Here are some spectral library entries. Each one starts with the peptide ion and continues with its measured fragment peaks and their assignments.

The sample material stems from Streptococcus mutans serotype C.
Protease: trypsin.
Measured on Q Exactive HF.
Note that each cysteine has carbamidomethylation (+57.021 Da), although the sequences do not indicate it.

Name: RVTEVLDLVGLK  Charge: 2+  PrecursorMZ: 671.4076
<peaks>
110.072 5
129.102 37 y1-18
130.086 26 y1-17
136.075 14
143.118 6
147.112 54 y1
169.134 5
171.075 4
175.119 6
197.128 4
207.112 7
216.188 33
228.098 4
229.118 4 int. EV
233.131 18
242.185 4 y2-18
260.197 13 y2
272.172 7
312.155 4
317.218 47 y3
344.126 12
377.182 19
395.191 16
416.286 7 y4
430.265 43
452.215 38
470.223 12
529.367 18 y5
585.328 5 b5
595.394 16
596.385 4
659.374 4
662.891 4 precursor-17^2
676.358 4
698.426 5 b6
773.386 60
796.413 4 b7-17
813.446 100 b7
926.526 58 b8
997.596 17 a9
1025.601 26 b9
1054.610 6
1080.600 12
1082.615 60 b10
1167.705 26 y11-18
1195.695 17 b11
</peaks>
Certainty: near certain, 99%

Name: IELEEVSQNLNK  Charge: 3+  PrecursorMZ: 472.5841
<peaks>
101.071 8 imm. Q
102.055 21 imm. E
112.642 4
120.081 19
129.102 58 y1-18
130.086 23 y1-17
133.061 16
136.076 23
147.113 27 y1
158.093 6
175.119 6
183.113 6
185.165 45
197.128 7
200.139 6 int. NL-28
201.124 5
213.159 5
215.139 67 a2
216.098 20 int. SQ
216.989 19
225.124 6 b2-18
226.118 5
228.134 17 int. NL
241.083 8 int. EE-18
243.133 100 b2
244.093 26
244.131 5 y2-17
258.147 6
259.092 26 int. EE
261.155 31 y2
294.144 5
313.115 7
326.171 6
330.141 15 int. SQN
344.180 16
354.166 9 int. ELE-18
356.218 8 b3
372.177 37 int. ELE
374.168 8
374.240 7 y3
391.162 6
415.236 5
455.215 5
485.261 14 b4
488.282 20 y4
501.218 15 int. ELEE
520.275 37
599.315 19 y5-17
614.305 18 b5
616.342 7 y5
686.349 6 y6-17
702.439 31
703.369 47 y6
811.429 14
831.468 6
958.491 9
959.521 5
</peaks>
Certainty: near certain, 99%

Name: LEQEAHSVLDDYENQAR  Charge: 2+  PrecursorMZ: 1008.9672
<peaks>
175.119 7 y1
209.103 5 int. AH
240.097 8 int. EQ-18
243.134 6 b2
258.108 8 int. EQ
303.647 13
329.147 6 int. QEA
371.194 16 b3
374.213 6 y3
488.258 14 y4
500.232 7 b4
539.280 5
553.259 5 b5-18
571.271 6 b5
617.300 7 y5
680.336 19 a6
708.330 25 b6
723.833 9 y12^2
750.333 6
777.348 6 b7-18
780.362 45 y6
795.363 16 b7
876.408 6 b8-18
879.373 8
895.392 37 y7
999.952 6 precursor-18^2
1000.456 17 precursor-17^2
1123.505 54 y9
1222.573 39 y10
1309.600 100 y11
1446.648 47 y12
1448.628 5
1517.677 20
</peaks>
Certainty: near certain, 99%

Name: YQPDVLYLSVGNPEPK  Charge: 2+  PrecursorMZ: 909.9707
<peaks>
129.102 8 y1-18
136.075 100 imm. Y
181.096 39
213.087 34 int. PD
217.297 39
244.166 38 y2
275.102 11 b2-17
284.162 6
292.129 27 b2
302.997 7
303.690 17
312.155 53 int. PDV
425.236 9 int. PDVL
470.260 34 y4
560.305 9
584.295 6 y5
588.301 8 int. PDVLY
641.321 21 y6
706.322 7
740.386 7 y7
827.421 41 y8
940.503 30 y9
1103.571 54 y10
1216.646 29 y11
1527.797 57 y14
1528.780 29
</peaks>
Certainty: near certain, 99%